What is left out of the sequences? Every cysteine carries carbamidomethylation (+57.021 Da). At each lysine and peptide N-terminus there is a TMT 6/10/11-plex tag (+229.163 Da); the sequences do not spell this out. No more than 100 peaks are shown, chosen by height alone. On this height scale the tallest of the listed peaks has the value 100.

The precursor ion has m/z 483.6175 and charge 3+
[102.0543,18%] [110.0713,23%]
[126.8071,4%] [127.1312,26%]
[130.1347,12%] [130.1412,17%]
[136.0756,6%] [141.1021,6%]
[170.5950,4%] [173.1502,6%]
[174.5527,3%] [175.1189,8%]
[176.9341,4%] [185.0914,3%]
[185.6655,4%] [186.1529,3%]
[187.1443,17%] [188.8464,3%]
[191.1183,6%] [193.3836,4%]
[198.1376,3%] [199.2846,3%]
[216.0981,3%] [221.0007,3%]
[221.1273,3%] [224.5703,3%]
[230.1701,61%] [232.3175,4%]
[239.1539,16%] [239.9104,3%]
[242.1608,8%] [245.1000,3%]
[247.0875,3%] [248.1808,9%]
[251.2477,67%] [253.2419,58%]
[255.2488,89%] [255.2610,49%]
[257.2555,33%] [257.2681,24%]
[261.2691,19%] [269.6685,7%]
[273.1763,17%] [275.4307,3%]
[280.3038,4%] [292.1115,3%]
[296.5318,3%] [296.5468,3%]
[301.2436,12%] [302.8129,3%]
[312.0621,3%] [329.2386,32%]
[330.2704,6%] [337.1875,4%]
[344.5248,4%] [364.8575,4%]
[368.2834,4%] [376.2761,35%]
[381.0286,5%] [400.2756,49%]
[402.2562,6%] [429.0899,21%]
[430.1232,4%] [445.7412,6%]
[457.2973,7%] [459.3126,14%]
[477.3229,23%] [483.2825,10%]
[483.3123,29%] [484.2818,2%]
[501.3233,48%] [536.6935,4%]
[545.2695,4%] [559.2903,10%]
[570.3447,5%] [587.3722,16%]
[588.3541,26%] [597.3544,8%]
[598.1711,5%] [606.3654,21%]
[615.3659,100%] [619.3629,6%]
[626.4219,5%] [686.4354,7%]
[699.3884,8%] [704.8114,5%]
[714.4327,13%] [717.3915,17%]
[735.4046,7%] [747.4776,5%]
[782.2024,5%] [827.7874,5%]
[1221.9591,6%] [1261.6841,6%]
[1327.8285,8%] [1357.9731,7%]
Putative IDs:
#1 VATNVEETK: 99%
Modified residues: only the fixed ones | Calculated monoisotopic mass: 1447.8288 Da | Bond coverage: 8 of 8 | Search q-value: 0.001 | Taxon: Cyprinodon variegatus
Assigned peaks:
b4: 615.3659
tag ion: 230.1701
b2: 400.2756
b3: 501.3233
y1: 376.2761
b1: 329.2386
y3-H2O: 588.3541
reporter ion: 127.1312
y2: 477.3229
y3: 606.3654
Imm-E: 102.0543
y4-H2O: 717.3915
reporter ion: 130.1412
a4: 587.3722
y2-H2O: 459.3126
b5: 714.4327
a1: 301.2436
reporter ion: 130.1347
b4-H2O: 597.3544
a5: 686.4354
y4: 735.4046

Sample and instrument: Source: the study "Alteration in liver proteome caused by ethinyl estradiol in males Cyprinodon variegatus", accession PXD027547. The sample material stems from Cyprinodon variegatus. Conditions of this sample: run type: fraction series; material: liver; sex: male; TMT mix: 5 ethinyl estradiol 100 ng/L pools and 5 solvent control (DMSO) pools; time: 7 days exposure. Cleaved with trypsin. Instrument = LTQ Orbitrap Elite.